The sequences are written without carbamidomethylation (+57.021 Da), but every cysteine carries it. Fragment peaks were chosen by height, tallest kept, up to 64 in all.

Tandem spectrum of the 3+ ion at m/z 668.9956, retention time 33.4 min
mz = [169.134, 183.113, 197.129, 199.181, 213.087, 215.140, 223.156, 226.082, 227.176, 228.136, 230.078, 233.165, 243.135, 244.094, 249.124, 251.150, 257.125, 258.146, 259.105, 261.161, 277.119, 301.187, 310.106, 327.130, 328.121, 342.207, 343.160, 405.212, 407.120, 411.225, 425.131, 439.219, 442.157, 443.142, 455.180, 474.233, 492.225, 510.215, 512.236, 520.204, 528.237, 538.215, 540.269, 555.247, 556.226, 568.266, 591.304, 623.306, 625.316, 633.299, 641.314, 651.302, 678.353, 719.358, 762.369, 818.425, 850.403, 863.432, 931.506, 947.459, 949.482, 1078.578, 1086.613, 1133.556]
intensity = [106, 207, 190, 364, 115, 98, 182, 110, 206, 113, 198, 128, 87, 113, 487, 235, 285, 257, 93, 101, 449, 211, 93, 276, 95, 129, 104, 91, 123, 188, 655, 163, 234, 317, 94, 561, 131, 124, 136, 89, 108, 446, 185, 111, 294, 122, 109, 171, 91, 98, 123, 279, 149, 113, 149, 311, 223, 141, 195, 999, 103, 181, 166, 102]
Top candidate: AGQLLEEMGNVTHIYSDK (confidence 90%)
Modifications: none
Elemental formula: C86H137N23O30S
Theoretical neutral mass: 2003.9622 Da
Precursor mass error: +1.4 ppm
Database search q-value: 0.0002
Order taken from the database: A1-Q3, L4-M8, G9-V11, Y15-K18
Fragment annotation: b3 = 257.125, y6 = 762.369, y7 = 863.432, y4 = 512.236, y10 = 1133.556, y5 = 625.316

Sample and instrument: Experimental condition: organism: Plasmodium falciparum; strain: NF54; extract: streptavidin pull-down of biotinylated proteins; method: nanoLC-MS/MS Orbitrap Exploris 480 DDA positive mode. Enzyme used for proteolysis: trypsin. Fragmentation technique: HCD.